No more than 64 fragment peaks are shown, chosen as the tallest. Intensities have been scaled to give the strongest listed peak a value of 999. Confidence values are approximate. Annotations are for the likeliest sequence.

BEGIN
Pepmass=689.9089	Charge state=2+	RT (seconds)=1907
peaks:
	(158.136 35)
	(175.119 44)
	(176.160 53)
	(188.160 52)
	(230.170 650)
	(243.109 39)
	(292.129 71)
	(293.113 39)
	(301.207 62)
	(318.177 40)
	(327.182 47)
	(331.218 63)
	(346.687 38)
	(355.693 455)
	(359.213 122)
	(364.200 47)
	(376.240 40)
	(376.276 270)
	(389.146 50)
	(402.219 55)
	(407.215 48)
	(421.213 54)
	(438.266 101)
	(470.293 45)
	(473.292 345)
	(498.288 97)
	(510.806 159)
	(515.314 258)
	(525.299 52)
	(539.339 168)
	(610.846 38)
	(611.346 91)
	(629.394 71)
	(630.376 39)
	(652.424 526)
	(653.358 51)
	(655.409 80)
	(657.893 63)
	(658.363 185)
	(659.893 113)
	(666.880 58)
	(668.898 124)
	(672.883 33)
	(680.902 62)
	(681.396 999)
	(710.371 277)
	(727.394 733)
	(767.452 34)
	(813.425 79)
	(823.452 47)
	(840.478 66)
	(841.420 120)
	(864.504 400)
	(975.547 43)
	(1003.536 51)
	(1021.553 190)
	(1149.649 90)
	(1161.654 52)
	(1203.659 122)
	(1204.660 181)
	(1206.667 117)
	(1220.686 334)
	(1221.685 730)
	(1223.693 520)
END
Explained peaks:
ion	m/z
y1 +K(+229.16)	376.28
y2 +Y	539.34
y3 +I	652.42
y4 +D	767.45
y5 +P	864.50
y6++ +R	510.81
b1 +(+229.16)-E	359.21
b2 +R	515.31
b4 +PD	727.39
b4++	364.20
b5 +I	840.48
b6 +Y	1003.54
b2-NH3	498.29
b4-NH3	710.37
b5-NH3	823.45
a1	331.22
a6	975.55
p-H2O++	680.90
p-NH3++	681.40
intact tag	230.17
Candidates:
1. (+229.16)-ERPDIYK(+229.16), firm
Formula: C57[13C]8H105N13[15N]2O17; Error: +0.8 ppm; Share of listed intensity explained: 49%; Bond coverage: 6 of 6; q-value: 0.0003; Organism: Drosophila melanogaster

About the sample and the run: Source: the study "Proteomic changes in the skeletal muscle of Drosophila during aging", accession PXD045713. Sample origin: Drosophila melanogaster. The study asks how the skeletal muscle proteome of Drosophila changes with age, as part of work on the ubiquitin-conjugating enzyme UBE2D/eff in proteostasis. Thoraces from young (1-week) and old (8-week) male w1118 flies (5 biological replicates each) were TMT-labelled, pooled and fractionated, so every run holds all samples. The sample: run type: fraction series; strain: w1118; material: thorax (skeletal muscle), male; mixed conditions: age 1 week and 8 weeks; fraction: 12. The enzyme used for digestion was trypsin. How were the spectra acquired? On Orbitrap Fusion, using HCD.